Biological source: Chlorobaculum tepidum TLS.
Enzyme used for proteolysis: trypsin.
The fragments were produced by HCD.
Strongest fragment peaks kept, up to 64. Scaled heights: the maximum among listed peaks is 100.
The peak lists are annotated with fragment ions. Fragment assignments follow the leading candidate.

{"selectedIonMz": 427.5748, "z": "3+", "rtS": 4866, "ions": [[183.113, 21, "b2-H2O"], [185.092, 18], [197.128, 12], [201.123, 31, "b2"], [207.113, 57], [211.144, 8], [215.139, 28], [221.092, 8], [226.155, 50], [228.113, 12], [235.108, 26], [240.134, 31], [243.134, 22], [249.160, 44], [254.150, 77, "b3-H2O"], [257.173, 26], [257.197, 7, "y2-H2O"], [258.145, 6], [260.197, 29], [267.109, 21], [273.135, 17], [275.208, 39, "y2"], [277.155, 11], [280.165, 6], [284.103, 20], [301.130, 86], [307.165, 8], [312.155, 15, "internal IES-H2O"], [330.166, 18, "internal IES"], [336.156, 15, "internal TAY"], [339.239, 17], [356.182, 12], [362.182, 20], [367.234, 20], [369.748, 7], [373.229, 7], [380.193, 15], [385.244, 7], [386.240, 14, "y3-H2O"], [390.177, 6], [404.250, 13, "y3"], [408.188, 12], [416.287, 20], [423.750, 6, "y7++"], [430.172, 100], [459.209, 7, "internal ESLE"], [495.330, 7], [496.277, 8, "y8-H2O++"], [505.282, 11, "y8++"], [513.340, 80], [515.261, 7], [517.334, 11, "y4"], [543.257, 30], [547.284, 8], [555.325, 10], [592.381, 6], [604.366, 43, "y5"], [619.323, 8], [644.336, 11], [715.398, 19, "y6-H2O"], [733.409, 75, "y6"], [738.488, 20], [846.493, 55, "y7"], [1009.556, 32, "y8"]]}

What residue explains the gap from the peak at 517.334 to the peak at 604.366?
The distance between the peaks is 87.032, which fits the residue mass of serine (S), 87.032.

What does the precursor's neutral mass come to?
Computed: 1279.703 Da. Method: (m/z − 1.00728) × 3.

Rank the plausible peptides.
VTAYIESLEKK
ID confidence: 0.99
Probable second peptide in the scan: YHEIPKPGVLK (3+), giving y2 260.197, b2 301.130, y4 416.287, b3 430.172, y5 513.340, b4 543.257, y7 738.488